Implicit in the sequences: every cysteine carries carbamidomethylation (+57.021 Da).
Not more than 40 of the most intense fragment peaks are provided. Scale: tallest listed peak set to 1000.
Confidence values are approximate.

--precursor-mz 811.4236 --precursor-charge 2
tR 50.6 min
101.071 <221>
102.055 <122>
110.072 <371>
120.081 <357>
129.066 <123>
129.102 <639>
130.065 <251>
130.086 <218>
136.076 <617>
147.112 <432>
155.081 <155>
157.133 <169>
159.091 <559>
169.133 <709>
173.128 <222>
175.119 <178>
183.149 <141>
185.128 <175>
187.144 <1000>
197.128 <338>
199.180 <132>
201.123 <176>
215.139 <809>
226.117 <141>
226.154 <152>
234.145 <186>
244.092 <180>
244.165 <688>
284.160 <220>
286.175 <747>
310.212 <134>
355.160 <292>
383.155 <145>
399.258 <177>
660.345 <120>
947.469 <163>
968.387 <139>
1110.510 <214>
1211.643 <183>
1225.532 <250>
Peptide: TIALIM(diox)NSSGSTGLPK
Reliability: toss-up
Neutral mass: 1620.833 Da
Assignments: 147.112 [y1], 244.165 [y2], 947.469 [y10], 1110.510 [y11], 215.139 [b2], 286.175 [b3], 399.258 [b4], 129.102 [y1-H2O], 130.086 [y1-NH3], 226.154 [y2-H2O], 197.128 [b2-H2O], 187.144 [a2]

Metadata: The digesting enzyme was trypsin. Instrument: Q Exactive; fragmentation: HCD.